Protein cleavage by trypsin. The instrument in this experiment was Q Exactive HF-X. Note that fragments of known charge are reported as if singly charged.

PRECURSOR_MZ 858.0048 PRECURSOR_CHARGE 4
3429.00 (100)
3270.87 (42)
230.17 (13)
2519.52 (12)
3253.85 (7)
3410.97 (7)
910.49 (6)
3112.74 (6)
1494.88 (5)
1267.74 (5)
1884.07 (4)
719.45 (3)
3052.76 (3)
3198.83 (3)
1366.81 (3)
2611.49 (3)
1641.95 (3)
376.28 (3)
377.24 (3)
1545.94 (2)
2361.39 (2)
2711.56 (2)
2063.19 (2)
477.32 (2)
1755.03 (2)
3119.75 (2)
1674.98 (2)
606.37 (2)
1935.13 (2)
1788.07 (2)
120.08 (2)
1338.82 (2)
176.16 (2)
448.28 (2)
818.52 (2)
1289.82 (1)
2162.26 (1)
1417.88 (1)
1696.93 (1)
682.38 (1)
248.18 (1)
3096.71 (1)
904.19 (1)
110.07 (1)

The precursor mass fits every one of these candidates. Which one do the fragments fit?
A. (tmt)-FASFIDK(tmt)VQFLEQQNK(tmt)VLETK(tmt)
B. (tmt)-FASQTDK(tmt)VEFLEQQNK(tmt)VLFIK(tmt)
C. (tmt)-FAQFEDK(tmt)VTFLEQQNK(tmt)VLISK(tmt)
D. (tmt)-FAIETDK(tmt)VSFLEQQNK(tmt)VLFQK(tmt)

Answer: A, (tmt)-FASFIDK(tmt)VQFLEQQNK(tmt)VLETK(tmt). The b and y ions that match come to 27 for A, 4 for B, 4 for C and 4 for D.

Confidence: confident, 99%
Peak annotations: y1 at 376.28 | y2 at 477.32 | y3 at 606.37 | y4 at 719.45 | y5 at 818.52 | y7 at 1289.82 | y8 at 1417.88 | y9 at 1545.94 | y10 at 1674.98 | y11 at 1788.07 | y12 at 1935.13 | y13 at 2063.19 | y14 at 2162.26 | y15 at 2519.52 | y20 at 3052.76 | b1 at 377.24 | b2 at 448.28 | b4 at 682.38 | b6 at 910.49 | b7 at 1267.74 | b8 at 1366.81 | b9 at 1494.88 | b10 at 1641.95 | b11 at 1755.03 | b12 at 1884.07 | b16 at 2611.49 | b17^3 at 904.19 | a8 at 1338.82 | prec at 3429.00 | immonium F at 120.08 | tag ion at 230.17